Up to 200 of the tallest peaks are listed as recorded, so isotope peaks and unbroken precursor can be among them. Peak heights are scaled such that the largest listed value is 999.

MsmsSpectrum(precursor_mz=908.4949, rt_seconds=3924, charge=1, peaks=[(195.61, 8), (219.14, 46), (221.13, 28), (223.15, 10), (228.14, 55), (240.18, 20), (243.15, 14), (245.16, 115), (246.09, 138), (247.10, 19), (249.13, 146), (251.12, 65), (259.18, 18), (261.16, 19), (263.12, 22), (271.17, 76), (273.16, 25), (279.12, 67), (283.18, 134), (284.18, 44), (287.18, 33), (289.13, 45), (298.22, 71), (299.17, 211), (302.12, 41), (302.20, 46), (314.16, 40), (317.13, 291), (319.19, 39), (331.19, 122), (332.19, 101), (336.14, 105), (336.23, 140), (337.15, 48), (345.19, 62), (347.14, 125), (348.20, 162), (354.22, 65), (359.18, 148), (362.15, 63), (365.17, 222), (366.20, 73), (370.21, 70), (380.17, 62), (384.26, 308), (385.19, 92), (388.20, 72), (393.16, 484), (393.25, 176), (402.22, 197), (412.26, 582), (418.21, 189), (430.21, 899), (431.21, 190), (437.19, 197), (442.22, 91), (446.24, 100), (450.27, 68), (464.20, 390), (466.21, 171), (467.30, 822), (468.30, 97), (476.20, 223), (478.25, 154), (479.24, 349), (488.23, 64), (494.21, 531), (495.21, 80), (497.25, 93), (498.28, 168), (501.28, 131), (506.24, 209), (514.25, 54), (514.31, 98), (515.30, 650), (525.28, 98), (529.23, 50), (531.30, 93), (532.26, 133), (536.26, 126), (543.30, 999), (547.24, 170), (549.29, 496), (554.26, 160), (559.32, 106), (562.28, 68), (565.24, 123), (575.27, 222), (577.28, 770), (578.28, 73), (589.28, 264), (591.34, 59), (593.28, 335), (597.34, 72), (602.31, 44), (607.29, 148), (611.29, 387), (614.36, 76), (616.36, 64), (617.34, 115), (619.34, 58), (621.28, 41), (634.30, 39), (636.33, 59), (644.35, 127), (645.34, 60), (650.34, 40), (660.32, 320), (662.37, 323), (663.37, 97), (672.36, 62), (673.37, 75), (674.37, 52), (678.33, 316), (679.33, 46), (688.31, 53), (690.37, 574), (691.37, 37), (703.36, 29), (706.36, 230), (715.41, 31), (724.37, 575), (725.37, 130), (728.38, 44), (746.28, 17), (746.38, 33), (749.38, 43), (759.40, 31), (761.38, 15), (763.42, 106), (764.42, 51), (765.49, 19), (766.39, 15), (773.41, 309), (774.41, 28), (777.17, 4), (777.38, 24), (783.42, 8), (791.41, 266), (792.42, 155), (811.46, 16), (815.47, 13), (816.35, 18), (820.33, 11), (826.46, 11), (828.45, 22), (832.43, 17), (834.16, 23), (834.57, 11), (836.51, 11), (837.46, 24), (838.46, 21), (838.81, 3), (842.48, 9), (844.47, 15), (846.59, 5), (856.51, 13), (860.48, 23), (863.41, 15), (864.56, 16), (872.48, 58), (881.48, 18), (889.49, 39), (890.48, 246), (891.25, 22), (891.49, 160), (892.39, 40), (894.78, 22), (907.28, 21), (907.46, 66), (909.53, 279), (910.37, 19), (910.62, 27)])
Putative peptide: AIIGGMFTV (high)
Chemical formula: C42H69N9O11S
Monoisotopic mass: 907.4837 Da
Error: +4.3 ppm
Intensity explained: 40%
Backbone bonds with an ion: 8 of 8
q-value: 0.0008
Organism: Homo sapiens
Measured neutral mass: 907.488 Da
Stretches of unproven order: none
Peak annotations:
mz,ion
543.30,b6
515.30,a6
412.26,b5
724.37,y7
690.37,b7
393.16,int. GGMF
611.29,y6
479.24,y4-H2O
593.28,y6-H2O
662.37,a7
773.41,b8-H2O
384.26,a5
791.41,b8
890.48,precursor-H2O
706.36,y7-H2O
437.19,int. GMFT
348.20,y3-H2O
891.49,precursor-H2O isotope
554.26,y5
792.42,b8 isotope
359.18,int. IGGM
246.09,int. GGM
725.37,y7 isotope
536.26,y5-H2O
763.42,a8
336.14,int. GMF
525.28,b6-H2O
663.37,a7 isotope
497.25,y4
366.20,y3
298.22,b3
362.15,int. MFT-H2O
380.17,int. MFT
672.36,b7-H2O
228.14,int. IGG
764.42,a8 isotope
219.14,y2
691.37,b7 isotope
774.41,b8-H2O isotope
837.46,y8
838.46,y8 isotope
247.10,int. GGM isotope

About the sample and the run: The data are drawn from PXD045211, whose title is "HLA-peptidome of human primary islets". organism=Homo sapiens. The sample: material: pancreatic islets; clinical group: non-diabetic donor; treatment: none (untreated); extract: HLA class I-bound peptides (W6/32 immunoprecipitation). Digestion protocol: none (no protease). The peptides were measured on timsTOF SCP.